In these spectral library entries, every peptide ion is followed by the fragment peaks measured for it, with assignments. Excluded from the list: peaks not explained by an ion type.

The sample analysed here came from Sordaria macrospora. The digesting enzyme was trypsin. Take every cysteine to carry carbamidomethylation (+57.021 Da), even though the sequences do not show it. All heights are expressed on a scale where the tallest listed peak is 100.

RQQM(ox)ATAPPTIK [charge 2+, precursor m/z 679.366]
129.102 30 y1-H2O
130.086 11 y1-NH3
147.113 21 y1
195.113 1 int PP
242.187 2 y2-H2O
260.197 11 y2
278.150 15 int PPT-H2O
285.164 1 b2
296.161 10 int PPT
357.674 2 b6-H2O++
385.232 2 a3
393.190 8 b7-H2O++
402.200 2 b7++
409.246 3 int PPTI
441.719 1 b8-H2O++
450.727 1 b8++
458.298 7 y4
537.340 4 y5-H2O
555.350 39 y5
626.390 3 y6
647.368 100 precursor-CH4SO++
670.363 4 precursor-H2O++
670.844 4 precursor-NH3++
714.334 2 b6-H2O
732.347 4 b6
739.382 28 b7-CH4SO
775.387 11 a7
803.384 71 b7
900.431 4 b8
1034.542 12 b10-CH4SO
1080.528 10 b10-H2O
1098.546 16 b10
1147.627 6 b11-CH4SO
1183.623 4 y11-H2O
1211.616 9 b11
Est. probability: 99%

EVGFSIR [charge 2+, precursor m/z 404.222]
72.081 23 V immonium
84.045 5 E-H2O immonium
86.097 11 L/I immonium
102.055 7 a1
120.081 73 F immonium
158.093 2 y1-NH3
175.119 30 y1
177.102 45 int GF-CO
201.123 76 a2
205.097 9 int GF
211.107 24 b2-H2O
229.119 6 b2
235.109 1 int FS
252.653 1 y4-H2O++
261.655 5 y4++
268.129 4 b3-H2O
271.176 3 y2-NH3
274.117 2 int GFS-H2O
281.160 6 y5-H2O++
288.202 14 y2
292.129 5 int GFS
357.223 2 y3-H2O
358.208 4 y3-NH3
375.234 100 y3
522.301 11 y4
561.314 2 y5-H2O
562.297 3 y5-NH3
579.324 89 y5
Est. probability: 99%

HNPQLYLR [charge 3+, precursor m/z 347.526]
84.045 50 Q-NH3 immonium
86.097 83 L/I immonium
87.056 1 N immonium
101.071 2 Q immonium
110.071 25 H immonium
112.087 1 R-NH3 immonium
136.076 43 Y immonium
158.092 6 y1-NH3
175.119 42 y1
224.115 2 a2
226.118 5 int PQ
235.082 9 b2-NH3
249.160 13 int LY-CO
252.109 100 b2
271.178 9 y2-NH3
277.154 6 int LY
288.203 44 y2
331.150 7 b3-H2O
332.136 3 b3-NH3
349.163 2 b3
451.266 81 y3
460.190 3 b4-NH3
477.221 26 b4
564.350 39 y4
573.276 4 b5-NH3
675.380 11 y5-NH3
Est. probability: 99%